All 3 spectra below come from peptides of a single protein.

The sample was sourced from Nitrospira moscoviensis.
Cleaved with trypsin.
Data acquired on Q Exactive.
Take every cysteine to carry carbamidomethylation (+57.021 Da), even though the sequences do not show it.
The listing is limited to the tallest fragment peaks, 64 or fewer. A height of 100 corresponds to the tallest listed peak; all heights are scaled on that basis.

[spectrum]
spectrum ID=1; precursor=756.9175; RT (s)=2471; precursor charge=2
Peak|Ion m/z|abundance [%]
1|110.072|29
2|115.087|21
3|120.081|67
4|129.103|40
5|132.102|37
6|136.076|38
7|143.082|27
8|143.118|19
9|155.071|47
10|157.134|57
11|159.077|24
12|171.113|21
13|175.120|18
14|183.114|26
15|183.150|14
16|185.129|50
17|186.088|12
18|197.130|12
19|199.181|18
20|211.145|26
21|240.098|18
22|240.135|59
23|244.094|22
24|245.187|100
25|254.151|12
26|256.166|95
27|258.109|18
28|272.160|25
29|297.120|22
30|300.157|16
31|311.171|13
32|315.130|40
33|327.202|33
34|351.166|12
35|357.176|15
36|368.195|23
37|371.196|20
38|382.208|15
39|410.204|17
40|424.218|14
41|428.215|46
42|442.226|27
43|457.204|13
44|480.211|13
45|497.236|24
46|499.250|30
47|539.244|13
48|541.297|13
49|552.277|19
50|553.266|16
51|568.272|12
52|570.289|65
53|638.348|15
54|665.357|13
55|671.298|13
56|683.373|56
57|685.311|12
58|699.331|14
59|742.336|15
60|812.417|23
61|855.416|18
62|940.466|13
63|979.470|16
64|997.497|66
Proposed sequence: AAIADQIEQGLSALI (almost certain)
Fragment annotation: 132.10 y1 | 245.19 y2 | 143.08 b2 | 256.17 b3 | 327.20 b4 | 442.23 b5 | 570.29 b6 | 683.37 b7 | 812.42 b8 | 940.47 b9 | 997.50 b10 | 424.22 b5-H2O | 552.28 b6-H2O | 553.27 b6-NH3 | 665.36 b7-H2O | 115.09 a2 | 254.15 internal LSA-H2O | 272.16 internal LSA | 300.16 internal IAD | 315.13 internal ADQ | 357.18 internal DQI | 371.20 internal QIE | 428.22 internal IADQ | 499.25 internal QIEQ

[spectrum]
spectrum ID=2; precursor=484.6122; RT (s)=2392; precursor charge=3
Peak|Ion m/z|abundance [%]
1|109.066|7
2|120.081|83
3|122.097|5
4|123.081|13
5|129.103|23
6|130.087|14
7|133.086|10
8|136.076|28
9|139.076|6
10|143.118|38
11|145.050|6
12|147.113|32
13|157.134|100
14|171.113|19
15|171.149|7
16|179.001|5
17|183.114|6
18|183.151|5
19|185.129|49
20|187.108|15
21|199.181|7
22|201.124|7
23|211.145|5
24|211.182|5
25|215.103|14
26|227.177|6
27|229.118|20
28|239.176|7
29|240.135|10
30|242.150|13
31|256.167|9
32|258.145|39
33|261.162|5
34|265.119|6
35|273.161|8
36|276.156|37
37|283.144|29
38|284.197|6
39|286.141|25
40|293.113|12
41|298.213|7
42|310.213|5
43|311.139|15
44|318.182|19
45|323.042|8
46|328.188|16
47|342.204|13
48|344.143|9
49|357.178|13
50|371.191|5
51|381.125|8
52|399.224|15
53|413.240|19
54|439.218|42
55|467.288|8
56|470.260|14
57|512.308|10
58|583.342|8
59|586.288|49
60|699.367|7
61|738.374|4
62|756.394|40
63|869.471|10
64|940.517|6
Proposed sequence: ALLDVALGLFYEK (almost certain)
Fragment annotation: 147.11 y1 | 276.16 y2 | 439.22 y3 | 586.29 y4 | 699.37 y5 | 756.39 y6 | 869.47 y7 | 940.52 y8 | 185.13 b2 | 298.21 b3 | 413.24 b4 | 512.31 b5 | 583.34 b6 | 129.10 y1-H2O | 130.09 y1-NH3 | 258.15 y2-H2O | 157.13 a2 | 143.12 internal VA-CO | 171.11 internal VA | 187.11 internal DV-CO | 199.18 internal LL-CO | 201.12 internal LD-CO | 215.10 internal DV | 227.18 internal LL | 229.12 internal LD | 242.15 internal ALG | 261.16 internal LF | 265.12 internal YE-CO | 283.14 internal FY-CO | 284.20 internal VAL | 286.14 internal DVA | 293.11 internal YE | 311.14 internal FY | 318.18 internal GLF | 328.19 internal LDV | 342.20 internal LLD | 399.22 internal LDVA | 120.08 imm F | 136.08 imm Y

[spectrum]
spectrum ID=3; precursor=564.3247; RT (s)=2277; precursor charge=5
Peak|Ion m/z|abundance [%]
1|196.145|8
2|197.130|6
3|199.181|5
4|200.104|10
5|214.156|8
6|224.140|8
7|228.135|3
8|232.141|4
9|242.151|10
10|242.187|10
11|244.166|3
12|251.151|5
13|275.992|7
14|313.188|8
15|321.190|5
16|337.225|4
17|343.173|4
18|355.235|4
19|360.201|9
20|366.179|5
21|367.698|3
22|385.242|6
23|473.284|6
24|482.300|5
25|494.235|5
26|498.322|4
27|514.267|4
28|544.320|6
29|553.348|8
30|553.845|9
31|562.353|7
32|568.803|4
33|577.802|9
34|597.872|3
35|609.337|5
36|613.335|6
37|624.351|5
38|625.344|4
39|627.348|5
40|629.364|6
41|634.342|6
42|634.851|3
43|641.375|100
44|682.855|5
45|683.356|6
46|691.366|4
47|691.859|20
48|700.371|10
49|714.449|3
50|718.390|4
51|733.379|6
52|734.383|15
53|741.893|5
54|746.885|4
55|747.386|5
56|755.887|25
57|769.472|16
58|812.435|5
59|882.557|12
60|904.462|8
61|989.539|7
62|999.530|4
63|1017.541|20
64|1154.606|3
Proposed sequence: ELRDIYNIHLDQLAQLLKPALQGR (almost certain)
Fragment annotation: 232.14 y2 | 360.20 y3 | 473.28 y4 | 544.32 y5 | 641.38 y6 | 321.19 y6++ | 769.47 y7 | 385.24 y7++ | 882.56 y8 | 498.32 y9++ | 562.35 y10++ | 597.87 y11++ | 514.27 b4 | 627.35 b5 | 904.46 b7 | 1017.54 b8 | 1154.61 b9 | 577.80 b9++ | 634.34 b10++ | 691.86 b11++ | 755.89 b12++ | 812.44 b13++ | 343.17 y3-NH3 | 624.35 y6-NH3 | 553.85 y10-NH3++ | 609.34 b5-H2O | 999.53 b8-H2O | 568.80 b9-H2O++ | 625.34 b10-H2O++ | 682.86 b11-H2O++ | 683.36 b11-NH3++ | 746.89 b12-H2O++ | 747.39 b12-NH3++ | 989.54 a8 | 200.10 internal AQ | 214.16 internal QL-CO | 228.14 internal NI | 242.15 internal QL | 242.19 internal LK | 251.15 internal IH | 313.19 internal QLA | 355.24 internal QLL | 366.18 internal HLD | 494.24 internal HLDQ

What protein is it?
HTH tetR-type domain-containing protein (NITMOv2_3878, A0A0K2GH27).

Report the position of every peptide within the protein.
ALLDVALGLFYEK (24-36), ELRDIYNIHLDQLAQLLKPALQGR (133-156), AAIADQIEQGLSALI (195-209).

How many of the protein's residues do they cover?
covered=52; length=209 residues; coverage=25%